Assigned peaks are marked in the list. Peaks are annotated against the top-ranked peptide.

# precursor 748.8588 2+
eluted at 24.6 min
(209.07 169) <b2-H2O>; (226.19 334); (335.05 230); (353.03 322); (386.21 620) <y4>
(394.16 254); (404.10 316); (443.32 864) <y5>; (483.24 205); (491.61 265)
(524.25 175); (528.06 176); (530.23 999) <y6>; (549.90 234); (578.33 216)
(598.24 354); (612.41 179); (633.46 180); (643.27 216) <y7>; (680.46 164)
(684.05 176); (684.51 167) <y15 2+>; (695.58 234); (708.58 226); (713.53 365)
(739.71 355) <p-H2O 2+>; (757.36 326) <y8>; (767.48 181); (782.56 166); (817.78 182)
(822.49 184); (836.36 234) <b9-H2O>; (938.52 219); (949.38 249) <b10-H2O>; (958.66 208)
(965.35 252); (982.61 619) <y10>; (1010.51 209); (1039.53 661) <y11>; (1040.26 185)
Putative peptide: EPGSSGPQNLSGPGGR, secure
Mods: none
Precursor error: +1.0 ppm
From protein: Nonsense-mediated mRNA decay factor SMG9 (Smg9, Q9DB90)
Residues: 22-37
Species: Mus musculus

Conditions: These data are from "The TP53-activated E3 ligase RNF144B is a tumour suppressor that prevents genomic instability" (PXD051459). Sample: Mus musculus. The sample: material: oncogene-expressing (E1A, HRas G12V) mouse embryonic fibroblasts; genotype: Rnf144b knockdown (shRNA); medium: DMEM with 10% FBS. Protease used: trypsin. MS instrument: Orbitrap Eclipse | fragmentation: HCD. Fragments were measured at unit resolution, so match them within 0.5 m/z.